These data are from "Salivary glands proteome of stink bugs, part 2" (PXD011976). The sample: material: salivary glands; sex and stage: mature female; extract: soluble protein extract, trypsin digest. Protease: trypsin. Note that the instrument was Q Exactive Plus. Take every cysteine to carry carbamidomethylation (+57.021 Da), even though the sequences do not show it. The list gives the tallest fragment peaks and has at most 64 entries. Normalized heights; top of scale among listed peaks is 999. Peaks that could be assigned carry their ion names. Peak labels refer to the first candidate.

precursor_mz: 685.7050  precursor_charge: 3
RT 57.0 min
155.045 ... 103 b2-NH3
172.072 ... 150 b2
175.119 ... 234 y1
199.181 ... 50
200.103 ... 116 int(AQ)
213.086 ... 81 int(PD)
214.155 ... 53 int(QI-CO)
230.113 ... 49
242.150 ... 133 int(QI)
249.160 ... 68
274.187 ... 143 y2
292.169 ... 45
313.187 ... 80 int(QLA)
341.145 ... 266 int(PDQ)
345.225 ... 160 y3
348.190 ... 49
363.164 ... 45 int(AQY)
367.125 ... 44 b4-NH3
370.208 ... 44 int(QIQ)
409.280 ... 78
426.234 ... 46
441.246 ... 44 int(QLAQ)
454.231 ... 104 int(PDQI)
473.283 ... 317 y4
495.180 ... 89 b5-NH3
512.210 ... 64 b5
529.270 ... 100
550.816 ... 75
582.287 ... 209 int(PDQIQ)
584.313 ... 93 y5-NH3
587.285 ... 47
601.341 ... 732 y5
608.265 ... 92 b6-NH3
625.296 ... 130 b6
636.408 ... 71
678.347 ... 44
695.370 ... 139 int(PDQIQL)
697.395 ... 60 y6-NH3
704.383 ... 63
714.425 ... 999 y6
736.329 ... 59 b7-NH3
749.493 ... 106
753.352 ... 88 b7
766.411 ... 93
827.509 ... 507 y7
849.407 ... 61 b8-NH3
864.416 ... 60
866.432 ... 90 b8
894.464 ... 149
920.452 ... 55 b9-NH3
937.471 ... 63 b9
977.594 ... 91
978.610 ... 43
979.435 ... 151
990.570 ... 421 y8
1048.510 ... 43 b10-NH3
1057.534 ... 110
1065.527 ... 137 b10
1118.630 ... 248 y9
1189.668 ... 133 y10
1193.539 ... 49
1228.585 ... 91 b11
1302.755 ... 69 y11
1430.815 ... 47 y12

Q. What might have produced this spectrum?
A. GNPDQIQLAQYLLQQAVR (confidence 0.99)

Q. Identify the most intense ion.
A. mz=714.425; ion=y6; description=the last 6 residues (LQQAVR), charge 1+

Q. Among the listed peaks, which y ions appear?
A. y1, y2, y3, y4, y5, y6, y7, y8, y9, y10, y11 and y12.